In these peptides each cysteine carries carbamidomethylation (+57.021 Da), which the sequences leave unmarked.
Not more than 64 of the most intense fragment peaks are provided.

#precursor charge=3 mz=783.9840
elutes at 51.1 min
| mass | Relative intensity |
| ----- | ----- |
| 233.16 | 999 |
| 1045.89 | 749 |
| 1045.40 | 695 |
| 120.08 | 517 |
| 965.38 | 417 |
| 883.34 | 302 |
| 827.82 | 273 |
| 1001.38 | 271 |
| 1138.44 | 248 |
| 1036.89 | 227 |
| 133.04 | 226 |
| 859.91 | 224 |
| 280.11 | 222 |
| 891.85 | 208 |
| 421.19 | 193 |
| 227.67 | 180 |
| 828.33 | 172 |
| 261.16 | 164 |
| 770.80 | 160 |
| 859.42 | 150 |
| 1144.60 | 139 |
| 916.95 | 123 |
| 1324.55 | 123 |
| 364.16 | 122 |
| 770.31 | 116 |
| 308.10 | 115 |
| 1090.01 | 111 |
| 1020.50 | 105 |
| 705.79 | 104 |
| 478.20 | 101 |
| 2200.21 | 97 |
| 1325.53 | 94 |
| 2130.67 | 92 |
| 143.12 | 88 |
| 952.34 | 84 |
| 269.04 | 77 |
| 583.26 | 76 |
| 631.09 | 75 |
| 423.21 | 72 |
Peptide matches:
  FICFQDSQWHSECFNCGK, probability 99%
Modifications: only the fixed ones; Calculated mass: 2348.9401 Da; Share of listed intensity explained: 64%; Bond coverage: 9 of 17; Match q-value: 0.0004; Protein: Four and a half LIM domains protein 5 (FHL5, Q5TD97); Position in protein: 237-254; Taxon: Homo sapiens; Precursor neutral mass: 2348.930 Da; Residues the ladder does not order: F1-I2, S7-W9, S11-F14, C16-K18
Fragment annotation:
364.16  y3 +CGK
478.20  y4 +N
1001.38  y8
1138.44  y9 +H
770.31  y12++ +SQW
827.82  y13++ +D
891.85  y14++ +Q
965.38  y15++ +F
1045.40  y16++ +C
261.16  b2 +FI
421.19  b3 +C
883.34  y14-NH3++
1036.89  y16-NH3++
233.16  a2
280.11  internal CF-CO
308.10  internal CF
120.08  immonium F
133.04  immonium C(cam)

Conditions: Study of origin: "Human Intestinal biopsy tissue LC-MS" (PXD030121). The sample was sourced from Homo sapiens. Recorded for this sample: material: colon biopsy tissue; clinical group: severe ulcerative colitis; treatment: none (no infliximab history). Proteolysis was carried out with trypsin. Instrument used: Orbitrap Exploris 480. Fragmentation used: HCD.